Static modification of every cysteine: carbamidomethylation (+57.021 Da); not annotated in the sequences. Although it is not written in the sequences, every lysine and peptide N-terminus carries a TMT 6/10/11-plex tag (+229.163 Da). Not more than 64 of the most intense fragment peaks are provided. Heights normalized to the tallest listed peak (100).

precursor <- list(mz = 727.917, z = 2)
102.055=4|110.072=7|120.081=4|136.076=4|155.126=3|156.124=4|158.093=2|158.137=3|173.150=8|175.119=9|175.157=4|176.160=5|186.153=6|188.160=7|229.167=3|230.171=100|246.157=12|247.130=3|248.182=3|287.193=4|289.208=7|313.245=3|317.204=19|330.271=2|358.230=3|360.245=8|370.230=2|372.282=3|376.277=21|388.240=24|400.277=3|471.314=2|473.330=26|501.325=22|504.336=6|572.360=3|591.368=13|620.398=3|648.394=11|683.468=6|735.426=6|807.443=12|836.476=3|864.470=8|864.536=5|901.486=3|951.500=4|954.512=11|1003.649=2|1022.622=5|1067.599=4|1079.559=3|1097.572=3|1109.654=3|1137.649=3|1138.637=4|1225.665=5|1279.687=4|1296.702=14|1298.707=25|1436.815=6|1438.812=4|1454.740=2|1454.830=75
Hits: {"SALFSESQK": 0.99}
Modified residues: only the fixed ones; Monoisotopic mass: 1453.8182 Da; Bond coverage: 8 of 8; Taxon: Homo sapiens; Measured neutral mass: 1453.819 Da; Residues the ladder does not order: none
Ion assignments:
intact tag	230.171
parent	1454.830
a3	473.330
b2	388.240
b3	501.325
y1	376.277
b1	317.204
y3	591.368
y5	807.443
b4	648.394
y6	954.512
a2	360.245
b6	864.470
a1	289.208
b5	735.426
y2	504.336
y8	1138.637
y7	1067.599
imm. F	120.081
imm. E	102.055
b7	951.500
a4	620.398
b8	1079.559
a6	836.476
b2-H2O	370.230

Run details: Sample from Homo sapiens. The protease here was trypsin. Acquired on Q Exactive HF-X. Fragment m/z values are singly charged equivalents where a charge could be assigned, and as recorded otherwise.